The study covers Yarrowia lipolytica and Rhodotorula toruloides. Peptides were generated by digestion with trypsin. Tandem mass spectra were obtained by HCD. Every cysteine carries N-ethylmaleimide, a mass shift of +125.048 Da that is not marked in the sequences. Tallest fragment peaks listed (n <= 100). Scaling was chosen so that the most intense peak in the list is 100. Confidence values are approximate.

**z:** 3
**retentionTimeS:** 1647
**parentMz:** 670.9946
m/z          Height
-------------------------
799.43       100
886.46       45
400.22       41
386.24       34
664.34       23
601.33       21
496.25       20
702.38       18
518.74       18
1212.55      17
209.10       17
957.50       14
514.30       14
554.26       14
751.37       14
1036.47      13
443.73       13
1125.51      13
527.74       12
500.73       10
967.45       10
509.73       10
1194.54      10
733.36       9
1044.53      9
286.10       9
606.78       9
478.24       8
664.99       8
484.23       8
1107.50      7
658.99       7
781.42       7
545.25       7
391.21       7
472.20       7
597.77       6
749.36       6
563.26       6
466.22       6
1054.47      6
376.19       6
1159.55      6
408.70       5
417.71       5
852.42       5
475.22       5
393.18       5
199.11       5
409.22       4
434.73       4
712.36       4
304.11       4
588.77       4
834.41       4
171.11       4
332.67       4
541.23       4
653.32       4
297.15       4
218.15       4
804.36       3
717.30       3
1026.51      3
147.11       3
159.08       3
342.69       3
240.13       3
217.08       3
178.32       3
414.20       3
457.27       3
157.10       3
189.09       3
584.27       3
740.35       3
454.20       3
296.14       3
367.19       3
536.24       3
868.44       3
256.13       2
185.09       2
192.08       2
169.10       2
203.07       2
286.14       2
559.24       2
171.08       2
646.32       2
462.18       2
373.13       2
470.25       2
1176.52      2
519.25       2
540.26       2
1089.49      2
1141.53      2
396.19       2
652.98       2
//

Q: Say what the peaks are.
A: y_1 = 147.11, y_2 = 218.15, y_4 = 386.24, y_5 = 457.27, y_6 = 514.30, y_7 = 601.33, y_8 = 702.38, y_9 = 799.43, y_9++ = 400.22, y_10 = 886.46, y_10++ = 443.73, y_11 = 957.50, y_12 = 1044.53, y_13 = 1159.55, b_2 = 209.10, b_3 = 296.14, b_4 = 409.22, b_5 = 496.25, b_6++ = 297.15, b_7 = 664.34, b_7++ = 332.67, b_8 = 751.37, b_8++ = 376.19, b_9 = 852.42, b_10 = 967.45, b_10++ = 484.23, b_11 = 1054.47, b_11++ = 527.74, b_12 = 1125.51, b_12++ = 563.26, b_13 = 1212.55, b_13++ = 606.78, y_8-H2O++ = 342.69, y_9-H2O = 781.42, y_10-H2O++ = 434.73, y_11-H2O++ = 470.25, y_17-H2O++ = 749.36, b_4-H2O = 391.21, b_5-H2O = 478.24, b_8-H2O = 733.36, b_8-H2O++ = 367.19, b_9-H2O = 834.41, b_9-H2O++ = 417.71, b_10-H2O++ = 475.22, b_11-H2O = 1036.47, b_11-H2O++ = 518.74, b_12-H2O = 1107.50, b_12-H2O++ = 554.26, b_13-H2O = 1194.54, b_13-H2O++ = 597.77, precursor-H2O+++ = 664.99, int(SP-CO) = 157.10, int(AS) = 159.08, int(PA) = 169.10, int(ST-H2O) = 171.08, int(PT-CO) = 171.11, int(SP) = 185.09, int(ST) = 189.09, int(PT) = 199.11, int(DS) = 203.07, int(TD) = 217.08, int(APA) = 240.13, int(SPA) = 256.13, int(STD-H2O) = 286.10, int(STD) = 304.11, int(PTSGA) = 414.20, int(PASTD) = 472.20, int(PASTDS) = 559.24

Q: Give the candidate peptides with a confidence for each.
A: AHSLSPASTDSASPTSGAPAAK
Assignment confidence: 0.99

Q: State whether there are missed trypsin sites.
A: Zero missed sites.